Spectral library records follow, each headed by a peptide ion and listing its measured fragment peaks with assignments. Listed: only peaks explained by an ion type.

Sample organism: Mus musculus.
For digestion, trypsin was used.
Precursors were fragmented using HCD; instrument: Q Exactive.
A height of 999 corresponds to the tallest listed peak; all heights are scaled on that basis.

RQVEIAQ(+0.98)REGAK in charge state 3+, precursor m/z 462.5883
102.056	190	immonium E
129.103	515	y1-H2O+
130.087	511	y1-NH3+
147.113	401	y1+
218.150	48	y2+
257.144	59	b4++
275.172	95	y3+
280.662	56	y5++
285.168	103	b2+
356.240	58	a3+
380.702	97	y7++
384.236	302	b3+
404.215	34	y4+
437.243	193	y8++
456.586	179	p-H2O+++
456.915	239	p-NH3+++
485.285	63	a4+
491.776	105	b8++
496.253	34	b4-NH3+
513.279	812	b4+
542.300	85	y5-H2O+
556.298	123	b9++
576.296	55	b10-NH3++
584.809	309	b10++
606.329	928	y11-H2O++
611.319	46	b11-H2O++
620.327	999	b11++
626.363	223	b5+
671.348	50	y6-H2O+
672.333	68	y6-NH3+
689.359	217	y6+
697.403	56	b6+
742.385	91	y7-H2O+
743.372	108	y7-NH3+
760.396	400	y7+
826.451	53	b7+
873.479	107	y8+
1002.522	31	y9+
Chance of being right: 0.99